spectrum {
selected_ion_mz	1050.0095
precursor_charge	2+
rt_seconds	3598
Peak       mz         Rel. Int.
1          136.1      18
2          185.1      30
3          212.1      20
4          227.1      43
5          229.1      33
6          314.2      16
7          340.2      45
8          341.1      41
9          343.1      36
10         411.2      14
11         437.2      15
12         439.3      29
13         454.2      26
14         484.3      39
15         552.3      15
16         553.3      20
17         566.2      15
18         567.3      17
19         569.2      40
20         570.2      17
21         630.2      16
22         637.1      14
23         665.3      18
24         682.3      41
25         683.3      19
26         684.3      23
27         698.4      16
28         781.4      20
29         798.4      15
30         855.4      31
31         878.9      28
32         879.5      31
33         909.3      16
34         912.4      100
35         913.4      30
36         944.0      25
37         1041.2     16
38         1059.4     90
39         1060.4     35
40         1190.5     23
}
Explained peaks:
mz,ion
185.1,y1
212.1,b2-NH3
229.1,b2
314.2,y2
343.1,b3
484.3,y4
552.3,b5-NH3
569.2,b5
570.2,b5 13C
665.3,b6-NH3
682.3,b6
683.3,b6 13C
684.3,y6
781.4,b7
798.4,y7
855.4,y8
878.9,y16++
909.3,b8
912.4,y9
913.4,y9 13C
1041.2,prec-H2O++
1059.4,y10
1060.4,y10 13C
1190.5,y11
Peptide matches:
- VENPEIVQMFGGNAEGLER[+10.0083] (prob. 99%)
Mods: a heavy SILAC label on R19
Monoisotopic mass: 2098.0029 Da
Error: +0.7 ppm
Cleavages seen: 14 of 18
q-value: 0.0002
Precursor neutral mass: 2098.004 Da

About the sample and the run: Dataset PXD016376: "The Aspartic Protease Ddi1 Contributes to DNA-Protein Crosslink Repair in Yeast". Sample organism: Saccharomyces cerevisiae. The study asks whether the conserved aspartic protease Ddi1 helps repair DNA-protein crosslinks in budding yeast. Chromatin from yeast lacking WSS1 and DDI1, complemented with either wild-type DDI1 or the protease-dead ddi1-D220A and treated with hydroxyurea, was compared by SILAC proteomics. The proteins underwent trypsin digestion. Fragmentation by HCD; spectra measured on Orbitrap Fusion. Fragments were measured at unit resolution, so match them within 0.5 m/z.